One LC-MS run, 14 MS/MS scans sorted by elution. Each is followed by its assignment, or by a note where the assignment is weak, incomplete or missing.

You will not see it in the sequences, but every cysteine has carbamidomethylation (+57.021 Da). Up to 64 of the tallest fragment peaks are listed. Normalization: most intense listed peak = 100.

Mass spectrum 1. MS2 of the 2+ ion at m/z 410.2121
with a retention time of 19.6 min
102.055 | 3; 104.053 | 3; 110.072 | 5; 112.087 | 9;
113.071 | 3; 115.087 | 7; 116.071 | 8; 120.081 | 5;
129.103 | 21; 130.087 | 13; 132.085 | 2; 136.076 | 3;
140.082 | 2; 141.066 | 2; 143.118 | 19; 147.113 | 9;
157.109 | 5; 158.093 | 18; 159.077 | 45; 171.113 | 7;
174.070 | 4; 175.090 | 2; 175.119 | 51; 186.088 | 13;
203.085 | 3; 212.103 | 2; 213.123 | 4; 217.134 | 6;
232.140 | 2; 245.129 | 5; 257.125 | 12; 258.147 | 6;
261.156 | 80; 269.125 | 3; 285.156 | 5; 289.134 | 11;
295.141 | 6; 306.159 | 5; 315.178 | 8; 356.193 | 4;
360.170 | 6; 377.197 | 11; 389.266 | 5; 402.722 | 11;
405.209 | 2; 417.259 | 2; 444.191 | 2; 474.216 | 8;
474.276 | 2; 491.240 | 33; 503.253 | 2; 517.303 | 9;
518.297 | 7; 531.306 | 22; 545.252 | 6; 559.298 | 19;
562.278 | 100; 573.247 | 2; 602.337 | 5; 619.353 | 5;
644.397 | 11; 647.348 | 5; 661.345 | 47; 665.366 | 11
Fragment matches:
- y5, 562.278
- y1, 175.119
- y6, 661.345
- b2, 159.077
- y4, 491.240
- internal-AV-CO, 143.118
- y1-NH3, 158.093
- internal-AN, 186.088
- internal-ANA, 257.125
- y2-NH3, 289.134
- y3, 377.197
- immonium R-NH3, 112.087
- y4-NH3, 474.216
- internal-AV, 171.113
- y5-NH3, 545.252
- y3-NH3, 360.170
- b3, 258.147
- internal-VAN, 285.156
- y2, 306.159
- y1-H2O, 157.109
- internal-AVAN, 356.193
- immonium M, 104.053
- internal-AM, 203.085
- internal-AM-CO, 175.090
- b2-H2O, 141.066
Likeliest peptide: SAVANAMR (near certain)
Matched intensity: 57%
Backbone bonds with an ion: 6 of 7
Protein: ParB-like partition protein (HMPREF9195_00251, A0AA87NSZ4)
Protein positions: 196-203
Observed mass: 818.410 Da

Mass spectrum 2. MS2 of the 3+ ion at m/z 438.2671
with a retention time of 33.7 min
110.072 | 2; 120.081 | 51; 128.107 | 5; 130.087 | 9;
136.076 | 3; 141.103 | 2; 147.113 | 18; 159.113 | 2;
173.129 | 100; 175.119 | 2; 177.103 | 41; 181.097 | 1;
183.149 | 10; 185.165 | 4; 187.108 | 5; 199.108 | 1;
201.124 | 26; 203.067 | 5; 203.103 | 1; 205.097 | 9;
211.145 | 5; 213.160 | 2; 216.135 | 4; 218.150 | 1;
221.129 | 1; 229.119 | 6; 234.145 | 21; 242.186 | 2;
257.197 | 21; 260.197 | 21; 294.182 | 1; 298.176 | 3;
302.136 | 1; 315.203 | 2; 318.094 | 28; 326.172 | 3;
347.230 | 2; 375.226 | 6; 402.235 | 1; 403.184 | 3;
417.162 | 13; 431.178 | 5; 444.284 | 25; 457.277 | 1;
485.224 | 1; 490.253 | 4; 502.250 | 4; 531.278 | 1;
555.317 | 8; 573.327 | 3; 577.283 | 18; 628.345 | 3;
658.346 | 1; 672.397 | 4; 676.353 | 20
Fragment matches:
- y2-NH3, 201.124
- y1, 147.113
- y1-NH3, 130.087
- y3-NH3, 298.176
- y3, 315.203
- y2, 218.150
- y4, 402.235
- y5, 531.278
- b4, 457.277
Likeliest peptide: KTNLIIVESPAK (very likely)
Matched intensity: 12%
Backbone bonds with an ion: 6 of 11
Protein: DNA topoisomerase 1 (topA, A0AA87NPK7)
Protein positions: 11-22
Observed mass: 1311.779 Da

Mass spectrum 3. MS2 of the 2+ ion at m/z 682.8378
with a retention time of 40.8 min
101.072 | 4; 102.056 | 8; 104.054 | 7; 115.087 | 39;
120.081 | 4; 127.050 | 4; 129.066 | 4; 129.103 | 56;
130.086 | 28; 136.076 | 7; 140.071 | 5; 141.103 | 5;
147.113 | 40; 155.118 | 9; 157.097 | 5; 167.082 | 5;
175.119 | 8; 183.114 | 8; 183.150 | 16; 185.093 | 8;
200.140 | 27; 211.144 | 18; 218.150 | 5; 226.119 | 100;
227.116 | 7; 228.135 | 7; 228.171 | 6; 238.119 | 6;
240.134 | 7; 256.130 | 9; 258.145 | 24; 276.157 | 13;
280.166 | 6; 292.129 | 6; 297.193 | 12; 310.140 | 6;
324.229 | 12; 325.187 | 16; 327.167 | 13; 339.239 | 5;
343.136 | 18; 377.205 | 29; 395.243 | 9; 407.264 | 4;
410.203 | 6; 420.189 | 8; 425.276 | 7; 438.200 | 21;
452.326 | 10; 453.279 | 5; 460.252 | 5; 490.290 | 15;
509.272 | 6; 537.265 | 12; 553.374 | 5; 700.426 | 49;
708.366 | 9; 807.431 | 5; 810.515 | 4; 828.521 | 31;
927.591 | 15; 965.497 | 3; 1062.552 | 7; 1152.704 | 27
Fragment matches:
- y1-H2O, 129.103
- y1, 147.113
- y1-NH3, 130.086
- y2-H2O, 200.140
- y8, 708.366
- immonium M, 104.054
- y12, 1062.552
- y2, 218.150
- y9, 807.431
- y6, 460.252
- immonium F, 120.081
- y11, 965.497
Likeliest peptide: GGGMPSAVTFGGGAAK (very likely)
Matched intensity: 22%
Backbone bonds with an ion: 7 of 15
Protein: Autoinducer-2 (AI-2) kinase (HMPREF9195_00524, A0AA87TFQ7)
Protein positions: 407-422
Observed mass: 1363.661 Da

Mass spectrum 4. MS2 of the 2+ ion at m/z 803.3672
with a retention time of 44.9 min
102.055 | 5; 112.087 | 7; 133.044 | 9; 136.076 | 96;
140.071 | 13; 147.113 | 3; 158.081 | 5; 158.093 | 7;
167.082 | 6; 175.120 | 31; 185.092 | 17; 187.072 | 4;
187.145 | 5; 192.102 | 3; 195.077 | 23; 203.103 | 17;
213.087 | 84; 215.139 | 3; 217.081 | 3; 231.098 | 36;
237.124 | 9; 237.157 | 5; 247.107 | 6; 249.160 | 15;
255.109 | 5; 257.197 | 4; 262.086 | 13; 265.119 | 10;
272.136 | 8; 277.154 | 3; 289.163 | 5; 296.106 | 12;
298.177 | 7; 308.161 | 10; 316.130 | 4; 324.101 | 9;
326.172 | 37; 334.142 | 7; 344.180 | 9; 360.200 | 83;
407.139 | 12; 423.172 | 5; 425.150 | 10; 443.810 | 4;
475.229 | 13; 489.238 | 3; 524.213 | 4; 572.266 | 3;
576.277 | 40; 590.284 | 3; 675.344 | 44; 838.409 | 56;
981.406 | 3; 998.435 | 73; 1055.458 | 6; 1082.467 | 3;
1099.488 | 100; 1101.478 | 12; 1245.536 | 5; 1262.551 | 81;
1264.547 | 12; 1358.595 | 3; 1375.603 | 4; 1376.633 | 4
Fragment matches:
- y9, 1099.488
- immonium Y, 136.076
- b2-H2O, 213.087
- y3, 360.200
- y10, 1262.551
- y8, 998.435
- y7, 838.409
- y6, 675.344
- y5, 576.277
- b3-H2O, 326.172
- b2, 231.098
- y1, 175.120
- a2, 203.103
- internal-IY-CO, 249.160
- y4, 475.229
- internal-TC, 262.086
- internal-CY-CO, 296.106
- internal-YTC-H2O, 407.139
- internal-YT, 265.119
- internal-YTC, 425.150
- immonium C(cam), 133.044
- internal-YT-CO, 237.124
- internal-CY, 324.101
- b3, 344.180
- y2-NH3, 272.136
- immonium R-NH3, 112.087
- y1-NH3, 158.093
- internal-YT-H2O, 247.107
- y2, 289.163
- internal-CYV, 423.172
- y10-NH3, 1245.536
- internal-TI-CO, 187.145
- a1, 102.055
- internal-DA, 187.072
- y8-NH3, 981.406
- internal-IY, 277.154
- y9-NH3, 1082.467
- internal-TI, 215.139
- b5-H2O, 590.284
- internal-TD, 217.081
- b4-H2O, 489.238
Likeliest peptide: ETIYTCYVTDANR (near certain)
Matched intensity: 85%
Backbone bonds with an ion: 11 of 12
Protein: Magnesium transporter MgtE (HMPREF9195_00181, A0AA87THP4)
Protein positions: 165-177
Observed mass: 1604.720 Da

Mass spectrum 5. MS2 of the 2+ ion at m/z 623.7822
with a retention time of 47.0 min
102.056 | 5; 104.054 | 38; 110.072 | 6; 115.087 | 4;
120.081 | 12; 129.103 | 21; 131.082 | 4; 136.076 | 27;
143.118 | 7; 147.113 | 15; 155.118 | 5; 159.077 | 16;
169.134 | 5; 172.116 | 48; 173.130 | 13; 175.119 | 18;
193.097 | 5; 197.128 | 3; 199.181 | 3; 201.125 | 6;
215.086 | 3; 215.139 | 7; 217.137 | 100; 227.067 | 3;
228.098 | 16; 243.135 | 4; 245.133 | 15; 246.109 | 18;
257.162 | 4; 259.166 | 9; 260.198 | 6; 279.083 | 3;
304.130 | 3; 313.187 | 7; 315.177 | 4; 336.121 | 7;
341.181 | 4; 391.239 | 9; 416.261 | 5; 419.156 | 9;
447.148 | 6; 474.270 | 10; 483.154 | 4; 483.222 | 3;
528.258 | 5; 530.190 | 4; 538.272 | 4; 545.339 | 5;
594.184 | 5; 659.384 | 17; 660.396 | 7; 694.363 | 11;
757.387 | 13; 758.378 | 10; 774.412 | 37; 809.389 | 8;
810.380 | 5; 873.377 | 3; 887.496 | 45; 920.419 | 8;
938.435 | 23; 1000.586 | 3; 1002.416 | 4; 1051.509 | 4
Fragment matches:
- a2, 217.137
- immonium M, 104.054
- immonium Y, 136.076
- y8-CH4SO, 938.435
- y1-H2O, 129.103
- y1, 147.113
- b2, 245.133
- y6-CH4SO, 694.363
- y3, 391.239
- y7-CH4SO, 809.389
- internal-DGY, 336.121
- y2, 260.198
- immonium E, 102.056
- internal-DGYM(+15.99), 483.154
- y4, 538.272
- y7, 873.377
Likeliest peptide: MLEDGYM(+15.99)MLK (very likely)
Matched intensity: 40%
Backbone bonds with an ion: 6 of 9
Protein: Electron transfer flavoprotein alpha/beta-subunit N-terminal domain-containing protein (HMPREF9195_00089, A0AA87NU80)
Protein positions: 161-170
Observed mass: 1245.550 Da
Looks chimeric with: TGSILDNASIVR (2+, m/z 623.35): b2 159.077, y1 175.119, b3 246.109, y5 545.339, y6 659.384, y7 774.412, y8 887.496, y9 1000.586

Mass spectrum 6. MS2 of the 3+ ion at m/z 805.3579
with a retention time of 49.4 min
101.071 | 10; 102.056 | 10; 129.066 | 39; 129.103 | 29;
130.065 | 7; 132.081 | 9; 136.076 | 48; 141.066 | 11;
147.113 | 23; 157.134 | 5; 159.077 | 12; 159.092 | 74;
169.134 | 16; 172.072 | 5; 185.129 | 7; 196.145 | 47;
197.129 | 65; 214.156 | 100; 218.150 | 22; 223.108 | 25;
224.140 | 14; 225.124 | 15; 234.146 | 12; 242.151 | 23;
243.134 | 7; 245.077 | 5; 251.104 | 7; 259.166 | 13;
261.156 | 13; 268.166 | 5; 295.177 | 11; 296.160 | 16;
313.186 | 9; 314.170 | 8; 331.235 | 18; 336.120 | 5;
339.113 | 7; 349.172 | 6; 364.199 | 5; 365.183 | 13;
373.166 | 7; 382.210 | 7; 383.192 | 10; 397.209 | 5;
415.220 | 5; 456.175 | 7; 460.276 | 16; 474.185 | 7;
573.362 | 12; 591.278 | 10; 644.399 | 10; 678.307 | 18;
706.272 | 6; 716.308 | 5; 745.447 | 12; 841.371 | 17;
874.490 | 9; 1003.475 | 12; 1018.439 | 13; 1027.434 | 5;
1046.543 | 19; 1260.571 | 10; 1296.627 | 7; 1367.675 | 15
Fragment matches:
- immonium W, 159.092
- immonium Y, 136.076
- y1-H2O, 129.103
- y1, 147.113
- y7, 678.307
- y8, 841.371
- y2, 234.146
- y6, 591.278
- immonium E, 102.056
- y3, 349.172
- b2, 172.072
Likeliest peptide: GNWEDAEKTGEVAWYSGNADSK (very likely)
Matched intensity: 25%
Backbone bonds with an ion: 7 of 21
Observed mass: 2413.052 Da
Looks chimeric with: QIASYGDETALELAK (2+, m/z 804.91): y2 218.150, b2 242.151, b3 313.186, y3 331.235, y4 460.276, y5 573.362, y6 644.399, y7 745.447, y8 874.490, y10 1046.543, y12 1296.627, y13 1367.675

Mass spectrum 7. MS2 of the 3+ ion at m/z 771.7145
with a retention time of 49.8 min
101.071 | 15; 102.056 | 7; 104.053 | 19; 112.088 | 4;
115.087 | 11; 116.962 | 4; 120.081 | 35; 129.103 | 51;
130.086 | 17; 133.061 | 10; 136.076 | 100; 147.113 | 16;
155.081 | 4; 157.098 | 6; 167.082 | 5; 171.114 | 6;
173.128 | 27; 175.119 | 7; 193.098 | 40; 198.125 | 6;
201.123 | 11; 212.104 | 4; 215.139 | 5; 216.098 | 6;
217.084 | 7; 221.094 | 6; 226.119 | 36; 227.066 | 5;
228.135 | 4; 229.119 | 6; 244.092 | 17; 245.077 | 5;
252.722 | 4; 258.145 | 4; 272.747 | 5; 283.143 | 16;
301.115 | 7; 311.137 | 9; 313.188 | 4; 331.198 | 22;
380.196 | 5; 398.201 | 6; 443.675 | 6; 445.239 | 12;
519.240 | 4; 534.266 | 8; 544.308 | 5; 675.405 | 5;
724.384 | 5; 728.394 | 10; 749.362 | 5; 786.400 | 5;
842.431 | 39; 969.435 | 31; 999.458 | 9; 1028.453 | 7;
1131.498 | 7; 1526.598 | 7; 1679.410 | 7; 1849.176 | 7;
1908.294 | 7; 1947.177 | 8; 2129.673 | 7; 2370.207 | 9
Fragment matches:
- y1-H2O, 129.103
- y9, 842.431
- y3, 331.198
- immonium M, 104.053
- b2, 244.092
- y1-NH3, 130.086
- y1, 147.113
- internal-QGP, 283.143
- immonium Q, 101.071
- y4, 445.239
- y7, 728.394
- b9, 999.458
- immonium E, 102.056
- b3, 301.115
- y3-H2O^2, 157.098
- a2, 216.098
- internal-PSVN, 398.201
- b2-NH3, 227.066
- y5, 544.308
- internal-IGG, 228.135
- y3-H2O, 313.188
- internal-GGP, 212.104
Likeliest peptide: DQGPMLKDNMVEIGGPSVNPSK (very likely)
Matched intensity: 37%
Backbone bonds with an ion: 9 of 21
Protein: V-type ATP synthase beta chain (atpB, A0AA87NU40)
Protein positions: 95-116
Observed mass: 2312.122 Da

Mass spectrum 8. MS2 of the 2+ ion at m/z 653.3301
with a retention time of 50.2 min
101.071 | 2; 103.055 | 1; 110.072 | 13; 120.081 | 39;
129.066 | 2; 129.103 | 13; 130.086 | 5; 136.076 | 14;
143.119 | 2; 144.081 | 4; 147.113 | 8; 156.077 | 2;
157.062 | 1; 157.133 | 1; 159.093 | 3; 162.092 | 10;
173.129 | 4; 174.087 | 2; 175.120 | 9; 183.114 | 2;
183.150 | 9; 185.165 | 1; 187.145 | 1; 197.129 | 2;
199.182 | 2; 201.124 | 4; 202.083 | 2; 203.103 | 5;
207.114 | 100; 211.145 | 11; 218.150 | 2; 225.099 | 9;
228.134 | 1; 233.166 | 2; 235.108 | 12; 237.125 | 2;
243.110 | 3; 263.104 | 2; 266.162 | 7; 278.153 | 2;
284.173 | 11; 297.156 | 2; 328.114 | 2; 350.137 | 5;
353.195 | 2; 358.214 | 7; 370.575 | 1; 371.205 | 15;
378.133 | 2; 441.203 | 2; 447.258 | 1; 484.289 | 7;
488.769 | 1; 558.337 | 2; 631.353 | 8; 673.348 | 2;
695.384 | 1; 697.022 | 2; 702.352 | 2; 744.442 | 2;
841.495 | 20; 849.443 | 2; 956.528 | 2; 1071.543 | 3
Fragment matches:
- a2, 207.114
- immonium F, 120.081
- y7, 841.495
- y3, 371.205
- immonium H, 110.072
- y1-H2O, 129.103
- b2, 235.108
- y2, 284.173
- internal-PL, 211.145
- internal-PL-CO, 183.150
- internal-SH, 225.099
- y5, 631.353
- y1, 147.113
- internal-PLF, 358.214
- y4, 484.289
- y2-H2O, 266.162
- y1-NH3, 130.086
- b3, 350.137
- internal-LS-CO, 173.129
- internal-LS, 201.124
- y9, 1071.543
- y8, 956.528
- internal-DDPL, 441.203
- y3-H2O, 353.195
- y6, 744.442
- internal-DDP, 328.114
- internal-FDD, 378.133
- internal-FD, 263.104
- internal-LS-H2O, 183.114
- internal-PLFLSH, 695.384
Likeliest peptide: SFDDPLFLSHK (near certain)
Matched intensity: 78%
Backbone bonds with an ion: 9 of 10
Protein: Ferredoxin (HMPREF9195_00254, A0AA87NU58)
Protein positions: 247-257
Observed mass: 1304.646 Da

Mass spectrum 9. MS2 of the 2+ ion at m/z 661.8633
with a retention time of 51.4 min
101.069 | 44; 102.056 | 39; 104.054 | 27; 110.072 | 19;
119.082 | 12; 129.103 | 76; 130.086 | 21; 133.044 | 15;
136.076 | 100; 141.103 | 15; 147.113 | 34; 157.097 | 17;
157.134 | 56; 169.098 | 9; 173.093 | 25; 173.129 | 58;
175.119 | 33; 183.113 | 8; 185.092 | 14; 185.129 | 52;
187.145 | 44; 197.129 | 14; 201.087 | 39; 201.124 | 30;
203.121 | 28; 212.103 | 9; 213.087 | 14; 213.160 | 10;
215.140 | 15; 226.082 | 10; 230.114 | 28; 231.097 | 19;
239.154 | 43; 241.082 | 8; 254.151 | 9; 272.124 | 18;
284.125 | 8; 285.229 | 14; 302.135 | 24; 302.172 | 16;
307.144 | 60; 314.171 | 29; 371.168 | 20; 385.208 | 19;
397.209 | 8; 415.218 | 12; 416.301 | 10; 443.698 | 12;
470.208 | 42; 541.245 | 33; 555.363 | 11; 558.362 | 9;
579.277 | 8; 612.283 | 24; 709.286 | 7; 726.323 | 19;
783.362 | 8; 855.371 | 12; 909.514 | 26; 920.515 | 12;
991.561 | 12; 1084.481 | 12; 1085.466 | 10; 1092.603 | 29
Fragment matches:
- immonium E, 102.056
- y1, 175.119
- y9, 1092.603
- a2, 203.121
- immonium M, 104.054
- y7, 920.515
- y8, 991.561
- y3, 416.301
Likeliest peptide: MVTAEIFDKLR (very likely)
Matched intensity: 12%
Backbone bonds with an ion: 5 of 10
Protein: C4-type zinc ribbon domain-containing protein (HMPREF9195_02183, A0AA87NQI1)
Protein positions: 1-11
Observed mass: 1321.712 Da
Looks chimeric with: LAEALTEAVTQENAAYCK (3+, m/z 661.33): y1 147.113, b2 185.129, y2 307.144, b3 314.171, b4 385.208, y3 470.208, y4 541.245, y5 612.283, y6 726.323, y7 855.371, y9 1084.481

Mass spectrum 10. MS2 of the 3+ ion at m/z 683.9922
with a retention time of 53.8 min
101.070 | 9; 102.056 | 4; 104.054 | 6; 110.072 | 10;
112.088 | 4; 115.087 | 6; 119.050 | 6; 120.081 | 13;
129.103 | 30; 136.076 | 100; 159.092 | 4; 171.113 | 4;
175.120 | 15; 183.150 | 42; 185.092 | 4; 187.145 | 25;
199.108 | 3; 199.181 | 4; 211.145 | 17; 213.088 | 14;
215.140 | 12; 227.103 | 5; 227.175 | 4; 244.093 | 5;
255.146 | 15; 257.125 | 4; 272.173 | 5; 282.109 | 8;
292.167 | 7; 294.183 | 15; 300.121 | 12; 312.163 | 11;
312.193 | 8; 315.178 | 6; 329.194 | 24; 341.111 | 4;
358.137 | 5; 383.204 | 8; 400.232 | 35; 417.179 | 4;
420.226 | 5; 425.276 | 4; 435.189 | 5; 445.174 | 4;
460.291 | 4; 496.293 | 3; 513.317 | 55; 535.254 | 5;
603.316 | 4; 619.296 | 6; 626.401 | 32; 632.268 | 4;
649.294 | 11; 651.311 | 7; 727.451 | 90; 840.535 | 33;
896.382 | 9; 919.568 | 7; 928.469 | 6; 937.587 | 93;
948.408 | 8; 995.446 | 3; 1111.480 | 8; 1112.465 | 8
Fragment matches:
- immonium Y, 136.076
- y1-H2O, 129.103
- immonium F, 120.081
- immonium H, 110.072
- immonium Q, 101.070
- b8, 896.382
- y6, 651.311
- b2, 244.093
- immonium E, 102.056
- b9, 995.446
Likeliest peptide: NELSHDEAVQYIFDNAGK (toss-up)
Observed mass: 2048.955 Da
Looks chimeric with: YKQDNPDSYPLTILAGPR (3+, m/z 683.36): y1 175.120, y2 272.173, b2 292.167, y3 329.194, y4 400.232, b3 420.226, y5 513.317, b4 535.254, y6 626.401, b5 649.294, y7 727.451, y8 840.535, y9 937.587, b8 948.408

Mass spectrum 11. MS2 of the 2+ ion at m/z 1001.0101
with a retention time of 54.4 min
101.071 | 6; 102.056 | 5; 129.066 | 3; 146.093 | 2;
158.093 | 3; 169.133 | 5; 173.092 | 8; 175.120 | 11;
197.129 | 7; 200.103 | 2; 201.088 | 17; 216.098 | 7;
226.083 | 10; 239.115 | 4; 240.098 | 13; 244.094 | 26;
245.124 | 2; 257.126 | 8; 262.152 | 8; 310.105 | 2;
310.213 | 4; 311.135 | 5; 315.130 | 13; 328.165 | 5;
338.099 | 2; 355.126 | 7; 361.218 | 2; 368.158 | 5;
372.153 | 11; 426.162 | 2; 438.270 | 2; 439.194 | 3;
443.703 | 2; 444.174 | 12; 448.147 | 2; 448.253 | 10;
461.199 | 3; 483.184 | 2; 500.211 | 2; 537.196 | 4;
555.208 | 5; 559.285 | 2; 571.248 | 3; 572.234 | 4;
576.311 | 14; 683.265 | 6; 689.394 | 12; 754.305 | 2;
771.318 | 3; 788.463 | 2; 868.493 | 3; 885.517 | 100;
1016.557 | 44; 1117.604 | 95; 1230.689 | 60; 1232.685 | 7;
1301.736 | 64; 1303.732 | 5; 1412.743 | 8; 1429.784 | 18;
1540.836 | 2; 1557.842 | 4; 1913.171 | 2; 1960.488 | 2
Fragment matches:
- y8, 885.517
- y10, 1117.604
- y12, 1301.736
- y11, 1230.689
- y9, 1016.557
- internal-EN, 244.094
- y13, 1429.784
- b2, 201.088
- y5, 576.311
- b3, 315.130
- b4, 444.174
- y6, 689.394
- internal-NEQ, 372.153
- y1, 175.120
- y4, 448.253
- internal-EN-H2O, 226.083
- internal-QQ, 257.126
- y2, 262.152
- a2, 173.092
- internal-PV, 197.129
- internal-QS, 216.098
- immonium Q, 101.071
- b6-NH3, 683.265
- immonium E, 102.056
- b5-NH3, 555.208
- internal-QQA, 328.165
- internal-PV-CO, 169.133
- b5, 572.234
- internal-PVI, 310.213
- y14, 1557.842
- y8-NH3, 868.493
- y1-NH3, 158.093
- y2-NH3, 245.124
- y7, 788.463
- internal-PVIQ, 438.270
- y3, 361.218
- internal-QA, 200.103
- b7-NH3, 754.305
- internal-NEQQ, 500.211
- y5-NH3, 559.285
- b4-H2O, 426.162
Likeliest peptide: AENEQQALTMPVIQSVSR (near certain)
Matched intensity: 87%
Backbone bonds with an ion: 16 of 17
Protein: Uncharacterized protein (HMPREF9195_00544, A0AA87NTT5)
Protein positions: 410-427
Observed mass: 2000.006 Da

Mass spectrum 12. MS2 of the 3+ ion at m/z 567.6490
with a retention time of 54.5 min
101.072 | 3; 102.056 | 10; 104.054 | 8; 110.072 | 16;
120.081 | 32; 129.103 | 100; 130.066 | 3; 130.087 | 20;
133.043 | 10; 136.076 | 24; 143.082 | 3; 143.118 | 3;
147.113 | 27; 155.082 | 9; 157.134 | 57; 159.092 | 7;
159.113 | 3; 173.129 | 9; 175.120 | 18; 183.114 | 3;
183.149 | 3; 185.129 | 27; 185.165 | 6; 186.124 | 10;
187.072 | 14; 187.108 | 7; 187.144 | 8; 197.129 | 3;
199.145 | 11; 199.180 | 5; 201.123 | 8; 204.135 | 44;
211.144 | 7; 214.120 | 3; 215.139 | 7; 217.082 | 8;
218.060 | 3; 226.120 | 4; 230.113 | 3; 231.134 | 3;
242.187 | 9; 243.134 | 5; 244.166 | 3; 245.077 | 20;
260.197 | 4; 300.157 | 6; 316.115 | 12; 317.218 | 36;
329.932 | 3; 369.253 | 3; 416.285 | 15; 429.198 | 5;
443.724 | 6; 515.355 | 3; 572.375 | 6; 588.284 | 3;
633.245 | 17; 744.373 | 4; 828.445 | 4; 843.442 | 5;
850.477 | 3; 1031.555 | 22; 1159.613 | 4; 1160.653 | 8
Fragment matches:
- y1-H2O, 129.103
- a2, 157.134
- y2, 204.135
- y3, 317.218
- y1, 147.113
- b2, 185.129
- y10, 1031.555
- y1-NH3, 130.087
- y4, 416.285
- internal-ADE, 316.115
- immonium E, 102.056
- y2-H2O, 186.124
- immonium C(cam), 133.043
- y2-NH3, 187.108
- b3, 300.157
- y6, 572.375
- b4, 429.198
- y3^2, 159.113
- internal-GVVL, 369.253
- y5, 515.355
Likeliest peptide: LADELKGELCGVVLGK (near certain)
Matched intensity: 56%
Backbone bonds with an ion: 10 of 15
Protein: Electron transfer flavoprotein subunit alpha (HMPREF9195_00090, A0AA87NNY1)
Protein positions: 39-54
Observed mass: 1699.925 Da

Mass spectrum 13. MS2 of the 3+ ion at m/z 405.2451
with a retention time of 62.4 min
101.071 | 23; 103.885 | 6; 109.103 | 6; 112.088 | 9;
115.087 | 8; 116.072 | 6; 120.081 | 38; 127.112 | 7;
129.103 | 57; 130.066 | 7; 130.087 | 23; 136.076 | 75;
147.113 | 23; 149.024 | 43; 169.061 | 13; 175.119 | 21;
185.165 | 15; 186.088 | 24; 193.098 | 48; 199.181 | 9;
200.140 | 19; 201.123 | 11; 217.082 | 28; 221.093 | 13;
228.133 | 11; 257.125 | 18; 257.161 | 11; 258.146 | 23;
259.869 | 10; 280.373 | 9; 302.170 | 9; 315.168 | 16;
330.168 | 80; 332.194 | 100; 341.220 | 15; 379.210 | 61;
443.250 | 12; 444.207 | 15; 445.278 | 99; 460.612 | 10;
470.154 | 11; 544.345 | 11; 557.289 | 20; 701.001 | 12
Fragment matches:
- y3, 332.194
- y4, 445.278
- b3, 330.168
- y1-H2O, 129.103
- b2, 217.082
- internal-GQ, 186.088
- immonium Q, 101.071
- y2-NH3, 258.146
- y1-NH3, 130.087
- y1, 147.113
- b5, 557.289
- internal-IN-CO, 200.140
- y3-NH3, 315.168
- internal-LIN, 341.220
- b4, 443.250
- y5, 544.345
- internal-IN, 228.133
- y2-H2O, 257.161
- a3, 302.170
Likeliest peptide: TDLINIVIGQK (near certain)
Matched intensity: 56%
Backbone bonds with an ion: 8 of 10
Protein: Lipoprotein (HMPREF9195_00144, A0AA87TG13)
Protein positions: 127-137
Observed mass: 1212.713 Da

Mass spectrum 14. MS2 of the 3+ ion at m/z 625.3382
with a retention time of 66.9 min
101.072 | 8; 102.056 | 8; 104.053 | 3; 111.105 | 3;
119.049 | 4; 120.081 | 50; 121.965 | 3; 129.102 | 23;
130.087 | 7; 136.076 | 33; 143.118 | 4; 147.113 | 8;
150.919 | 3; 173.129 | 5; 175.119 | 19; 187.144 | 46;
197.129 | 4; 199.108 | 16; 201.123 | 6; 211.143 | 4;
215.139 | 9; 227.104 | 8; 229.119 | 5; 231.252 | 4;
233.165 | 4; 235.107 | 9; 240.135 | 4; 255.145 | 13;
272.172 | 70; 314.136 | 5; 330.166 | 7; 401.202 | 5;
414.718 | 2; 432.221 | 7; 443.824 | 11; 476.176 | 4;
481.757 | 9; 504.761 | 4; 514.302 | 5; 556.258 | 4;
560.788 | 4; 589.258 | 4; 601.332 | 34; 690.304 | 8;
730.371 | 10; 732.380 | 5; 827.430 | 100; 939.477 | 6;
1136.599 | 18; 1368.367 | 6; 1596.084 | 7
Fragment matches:
- y7, 827.430
- y2, 272.172
- a2, 187.144
- y5, 601.332
- immonium Y, 136.076
- y1, 175.119
- internal-PE-CO, 199.108
- y2-NH3, 255.145
- y6, 730.371
- b2, 215.139
- internal-AY, 235.107
- immonium E, 102.056
- internal-PE, 227.104
- b7-H2O, 690.304
- b3, 330.166
- internal-SI, 201.123
- internal-SI-CO, 173.129
- internal-PES, 314.136
- internal-ID, 229.119
- b4, 401.202
- y4, 514.302
- internal-PESIE, 556.258
- b2-H2O, 197.129
- internal-LP, 211.143
Likeliest peptide: TIDAYGSILLPESIEPR (near certain)
Matched intensity: 67%
Backbone bonds with an ion: 9 of 16
Protein: Aromatic amino acid beta-eliminating lyase/threonine aldolase domain-containing protein (HMPREF9195_01943, A0AA87NLP0)
Protein positions: 104-120
Observed mass: 1872.993 Da

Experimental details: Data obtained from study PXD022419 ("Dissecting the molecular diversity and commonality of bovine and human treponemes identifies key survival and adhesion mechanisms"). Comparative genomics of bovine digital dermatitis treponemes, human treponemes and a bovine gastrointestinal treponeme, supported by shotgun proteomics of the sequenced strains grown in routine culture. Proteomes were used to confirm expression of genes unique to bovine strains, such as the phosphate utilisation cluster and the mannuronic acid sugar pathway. Sample conditions: material: cell pellet. Digestion protease: trypsin. Mass spectrometer used: Q Exactive.